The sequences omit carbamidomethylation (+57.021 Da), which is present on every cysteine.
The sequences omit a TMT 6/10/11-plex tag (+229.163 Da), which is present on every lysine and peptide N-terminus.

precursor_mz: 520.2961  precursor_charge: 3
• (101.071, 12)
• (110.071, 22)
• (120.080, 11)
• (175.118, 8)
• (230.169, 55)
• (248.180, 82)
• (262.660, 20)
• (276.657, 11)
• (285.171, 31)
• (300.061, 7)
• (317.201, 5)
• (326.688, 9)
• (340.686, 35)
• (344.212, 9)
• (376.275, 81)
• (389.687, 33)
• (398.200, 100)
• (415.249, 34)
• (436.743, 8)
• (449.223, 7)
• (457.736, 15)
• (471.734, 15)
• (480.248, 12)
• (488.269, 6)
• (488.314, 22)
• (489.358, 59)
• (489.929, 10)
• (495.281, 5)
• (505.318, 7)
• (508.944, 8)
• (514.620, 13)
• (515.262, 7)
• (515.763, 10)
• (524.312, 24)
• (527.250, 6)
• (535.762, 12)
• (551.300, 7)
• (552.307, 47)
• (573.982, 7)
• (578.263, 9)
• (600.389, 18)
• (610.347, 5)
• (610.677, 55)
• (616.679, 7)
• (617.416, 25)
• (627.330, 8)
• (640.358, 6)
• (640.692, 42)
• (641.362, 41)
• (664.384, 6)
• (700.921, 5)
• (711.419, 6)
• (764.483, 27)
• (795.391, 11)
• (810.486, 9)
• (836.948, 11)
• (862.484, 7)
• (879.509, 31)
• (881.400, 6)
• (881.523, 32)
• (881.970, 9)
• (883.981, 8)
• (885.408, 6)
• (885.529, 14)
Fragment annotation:
ion	m/z
y1 +K	376.275
y2 +L	489.358
y3 +Q	617.416
y4 +F	764.483
y5 +D	879.509
b2 +AN	415.249
b3 +H	552.307
b3(2+)	276.657
b4(2+) +Q	340.686
b5 +D	795.391
b5(2+)	398.200
b6(2+) +F	471.734
b7(2+) +Q	535.762
y3-NH3	600.389
y5-NH3	862.484
y6-H2O(2+)	495.281
b5-NH3(2+)	389.687
b7-NH3(2+)	527.250
a3	524.312
parent-NH3(3+)	514.620
imm. Q	101.071
imm. H	110.071
imm. F	120.080
whole tag	230.169
Candidate: ANHQDFQLK 0.98
Modified residues: only the fixed ones
Elemental formula: C64[13C]8H113N17[15N]2O19
Mass error: -0.3 ppm
Bond coverage: 7 of 8
Protein: X-prolyl aminopeptidase 1 (XPNPEP1, A0ABI7W044)
Organism: Felis catus
Order not fixed by the main ion series: A1-N2

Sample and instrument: The sample under study is from Felis catus. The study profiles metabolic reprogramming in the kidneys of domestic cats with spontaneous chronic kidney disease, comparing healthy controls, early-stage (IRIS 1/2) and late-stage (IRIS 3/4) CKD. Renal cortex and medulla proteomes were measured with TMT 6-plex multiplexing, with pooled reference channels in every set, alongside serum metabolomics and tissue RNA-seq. Conditions of this sample: material: kidney cortex. Digested with trypsin. Instrument = Orbitrap Fusion Lumos.